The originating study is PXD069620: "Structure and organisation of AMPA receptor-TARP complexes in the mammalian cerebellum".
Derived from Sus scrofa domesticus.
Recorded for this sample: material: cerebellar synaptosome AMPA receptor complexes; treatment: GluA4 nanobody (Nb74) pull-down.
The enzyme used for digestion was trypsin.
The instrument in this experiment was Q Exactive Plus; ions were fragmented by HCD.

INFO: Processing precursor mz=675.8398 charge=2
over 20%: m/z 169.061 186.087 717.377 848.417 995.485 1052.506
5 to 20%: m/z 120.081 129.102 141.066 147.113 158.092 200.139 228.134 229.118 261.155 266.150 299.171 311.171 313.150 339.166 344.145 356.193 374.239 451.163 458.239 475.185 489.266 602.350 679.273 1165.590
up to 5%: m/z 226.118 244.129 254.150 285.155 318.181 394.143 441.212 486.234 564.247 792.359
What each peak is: 186.09 (b2) | 1052.51 (y9) | 848.42 (y7) | 169.06 (b2-NH3) | 717.38 (y6) | 995.49 (y8) | 120.08 (Imm-F) | 261.16 (y2) | 339.17 (b4-NH3) | 489.27 (y4) | 602.35 (y5) | 374.24 (y3) | 1165.59 (y10) | 129.10 (y1-H2O) | 475.19 (int. MDID) | 299.17 (b3) | 200.14 (int. NL-CO) | 344.15 (int. DID) | 228.13 (int. NL) | 158.09 (a2) | 147.11 (y1) | 451.16 (int. GFMD) | 356.19 (b4) | 229.12 (int. DI) | 244.13 (y2-NH3) | 394.14 (int. FMD) | 318.18 (int. LGF) | 486.23 (b5-NH3) | 285.16 (int. NLG)
Assignment: ANLGFMDIDLNK
P(correct): 0.99
Formula: C59H95N15O19S
Matched intensity: 87%
Backbone bonds with an ion: 10 of 11
Stretches of unproven order: A1-N2